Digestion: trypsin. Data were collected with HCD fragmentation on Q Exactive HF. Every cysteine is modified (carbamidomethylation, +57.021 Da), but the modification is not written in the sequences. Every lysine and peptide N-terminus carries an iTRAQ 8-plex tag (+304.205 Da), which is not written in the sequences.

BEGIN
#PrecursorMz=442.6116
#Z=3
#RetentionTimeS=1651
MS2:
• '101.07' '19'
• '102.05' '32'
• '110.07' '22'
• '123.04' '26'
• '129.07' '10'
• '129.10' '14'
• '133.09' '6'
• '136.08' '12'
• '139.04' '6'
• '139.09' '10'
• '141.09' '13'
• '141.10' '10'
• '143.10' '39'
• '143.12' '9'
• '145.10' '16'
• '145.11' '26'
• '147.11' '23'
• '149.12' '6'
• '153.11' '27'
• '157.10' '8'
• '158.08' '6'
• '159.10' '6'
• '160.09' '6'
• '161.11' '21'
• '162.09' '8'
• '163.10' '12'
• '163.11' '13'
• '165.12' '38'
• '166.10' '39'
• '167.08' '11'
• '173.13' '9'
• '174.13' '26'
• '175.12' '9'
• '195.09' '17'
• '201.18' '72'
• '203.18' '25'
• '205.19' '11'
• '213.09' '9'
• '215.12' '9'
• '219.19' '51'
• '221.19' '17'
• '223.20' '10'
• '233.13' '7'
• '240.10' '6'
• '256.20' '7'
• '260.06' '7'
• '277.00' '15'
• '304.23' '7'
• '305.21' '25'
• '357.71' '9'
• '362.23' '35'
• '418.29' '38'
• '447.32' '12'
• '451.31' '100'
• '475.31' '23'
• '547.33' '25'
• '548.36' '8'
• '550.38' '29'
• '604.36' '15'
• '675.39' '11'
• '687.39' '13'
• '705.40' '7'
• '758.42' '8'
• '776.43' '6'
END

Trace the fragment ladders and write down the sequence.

Given a precursor m/z of 442.6116 and a charge of 3+, the neutral mass equals 1324.813 Da.

Beginning at a proton (1.007), read the b ions from the N-terminus:
b1 362.23: +361.22 = G with the terminal +304.21
b2 475.31: +113.08 = L/I
b3 604.36: +129.05 = E
b4 705.40: +101.04 = T
b5 776.43: +71.03 = A
Final b -> MH+ less water: 531.38 = a gap that could be K(+304.21) + V

These steps get as far as GLETA[531.38], leaving the gaps open. I and L are not distinguished.

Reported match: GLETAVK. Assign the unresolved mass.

The gap of 531.38 is VK[+304.2054], calculated 531.369.
Whole peptide: calculated 1324.818 Da, measured 1324.813.

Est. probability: 99%
Fragment matches:
102.05	immonium E
305.21	cleaved tag
362.23	b1
447.32	a2
451.31	y1
475.31	b2
550.38	y2
604.36	b3
687.39	b4-H2O
705.40	b4
758.42	b5-H2O
776.43	b5